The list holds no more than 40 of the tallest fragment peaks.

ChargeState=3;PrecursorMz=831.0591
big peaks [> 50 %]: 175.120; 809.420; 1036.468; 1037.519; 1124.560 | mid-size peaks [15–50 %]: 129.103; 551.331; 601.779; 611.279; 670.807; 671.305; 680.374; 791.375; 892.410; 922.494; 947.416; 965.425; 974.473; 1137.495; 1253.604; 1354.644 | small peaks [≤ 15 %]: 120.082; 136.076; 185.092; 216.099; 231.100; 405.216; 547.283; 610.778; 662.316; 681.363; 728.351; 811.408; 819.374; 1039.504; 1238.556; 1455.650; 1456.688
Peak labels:
  175.12 y1 +R
  551.33 y4 +TFK
  680.37 y5 +E
  809.42 y6 +E
  405.22 y6^2+
  922.49 y7 +I
  1037.52 y8 +D
  1124.56 y9 +S
  1253.60 y10 +E
  1354.64 y11 +T
  728.35 y12^2+ +T
  547.28 b5
  662.32 b6 +D
  965.43 b9 +ESS
  1036.47 b10 +A
  1137.50 b11 +T
  1238.56 b12 +T
  216.10 b4-NH3^2+
  947.42 b9-H2O
  610.78 b12-H2O^2+
  611.28 b12-NH3^2+
  231.10 internal TE
  120.08 immonium F
Sequence: KGDFVDESSATTESDIEETFKR
Reliability: 99%
Alternatives: -
Intensity explained: 72% | Bonds covered: 13 of 21 | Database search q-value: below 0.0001 | Measured neutral mass: 2490.155 Da | Stretches of unproven order: K1-V5, E7-S9, T19-K21

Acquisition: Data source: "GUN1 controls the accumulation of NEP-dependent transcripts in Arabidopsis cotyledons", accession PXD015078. The sample is from Arabidopsis thaliana. Sample conditions: strain: Col-0; genotype: wild type; material: seedlings (cotyledons); treatment: lincomycin; time: 6 days after sowing; extract: soluble protein fraction. Protein digestion was performed with trypsin. The instrument was Q Exactive.